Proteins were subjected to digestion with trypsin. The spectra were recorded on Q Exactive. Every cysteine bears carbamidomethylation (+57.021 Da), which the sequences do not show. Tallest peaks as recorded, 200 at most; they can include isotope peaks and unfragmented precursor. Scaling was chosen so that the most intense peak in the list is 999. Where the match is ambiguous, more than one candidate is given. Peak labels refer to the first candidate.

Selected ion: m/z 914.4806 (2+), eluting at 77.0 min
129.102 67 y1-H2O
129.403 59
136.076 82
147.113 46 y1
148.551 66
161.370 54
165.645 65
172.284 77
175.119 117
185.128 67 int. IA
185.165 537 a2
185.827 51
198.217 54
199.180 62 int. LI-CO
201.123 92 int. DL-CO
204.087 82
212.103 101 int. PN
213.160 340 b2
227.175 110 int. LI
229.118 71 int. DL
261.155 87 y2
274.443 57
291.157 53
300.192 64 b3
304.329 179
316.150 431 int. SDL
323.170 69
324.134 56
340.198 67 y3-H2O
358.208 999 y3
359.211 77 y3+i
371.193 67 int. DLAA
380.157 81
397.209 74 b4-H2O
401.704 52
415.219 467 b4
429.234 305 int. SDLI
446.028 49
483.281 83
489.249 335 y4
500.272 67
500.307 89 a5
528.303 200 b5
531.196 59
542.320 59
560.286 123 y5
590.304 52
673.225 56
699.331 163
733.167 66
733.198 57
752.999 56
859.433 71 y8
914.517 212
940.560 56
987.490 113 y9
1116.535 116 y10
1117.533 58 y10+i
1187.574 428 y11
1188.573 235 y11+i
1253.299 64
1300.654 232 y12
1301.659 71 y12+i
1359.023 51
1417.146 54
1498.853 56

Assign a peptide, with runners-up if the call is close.
LVSDLIAEQDLAAMPNK
Probability: 0.99
Alternative assignments: none found